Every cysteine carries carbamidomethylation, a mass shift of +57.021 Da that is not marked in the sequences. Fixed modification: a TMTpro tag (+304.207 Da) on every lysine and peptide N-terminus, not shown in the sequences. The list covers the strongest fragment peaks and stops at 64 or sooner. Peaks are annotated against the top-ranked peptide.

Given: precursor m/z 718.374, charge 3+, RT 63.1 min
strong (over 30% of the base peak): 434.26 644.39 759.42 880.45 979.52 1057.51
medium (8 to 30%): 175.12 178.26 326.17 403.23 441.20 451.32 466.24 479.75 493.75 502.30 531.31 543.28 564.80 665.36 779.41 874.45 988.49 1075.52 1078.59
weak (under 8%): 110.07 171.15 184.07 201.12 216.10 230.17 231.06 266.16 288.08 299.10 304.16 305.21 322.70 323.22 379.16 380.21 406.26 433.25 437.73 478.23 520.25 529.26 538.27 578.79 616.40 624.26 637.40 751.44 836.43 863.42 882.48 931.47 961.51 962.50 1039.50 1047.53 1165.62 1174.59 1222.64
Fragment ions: 175.12 = y1, 304.16 = y2, 403.23 = y3, 502.30 = y4, 665.36 = y5, 779.41 = y6, 880.45 = y7, 979.52 = y8, 1078.59 = y9, 1165.62 = y10, 1222.64 = y11, 434.26 = b1, 531.31 = b2, 644.39 = b3, 759.42 = b4, 874.45 = b5, 931.47 = b6, 988.49 = b7, 1075.52 = b8, 1174.59 = b9, 863.42 = y7-NH3, 961.51 = y8-H2O, 962.50 = y8-NH3, 1057.51 = b8-H2O, 406.26 = a1, 616.40 = a3, 1047.53 = a8, 201.12 = internal VT, 216.10 = internal TN, 231.06 = internal DD, 288.08 = internal DDG, 326.17 = internal PLD, 379.16 = internal TNY, 441.20 = internal PLDD, 478.23 = internal VTNY, 305.21 = whole tag
Putative IDs:
1. EPLDDGGSVVTNYVVER: 99%
Molecular formula: C87[13C]7H150N22[15N]2O33 | Monoisotopic mass: 2152.0973 Da | Matched intensity: 80% | Bond coverage: 16 of 16 | Protein match: Titin (Ttn, A2ASS6) | Protein's organism: Mus musculus | Neutral mass: 2152.100 Da | Stretches of unproven order: none

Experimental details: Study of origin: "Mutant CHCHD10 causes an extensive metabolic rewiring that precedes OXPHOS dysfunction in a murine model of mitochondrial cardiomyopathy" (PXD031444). Sample: Mus musculus. Recorded for this sample: material: heart. Enzyme used for proteolysis: trypsin. Fragmentation by HCD; spectra measured on Orbitrap Fusion Lumos.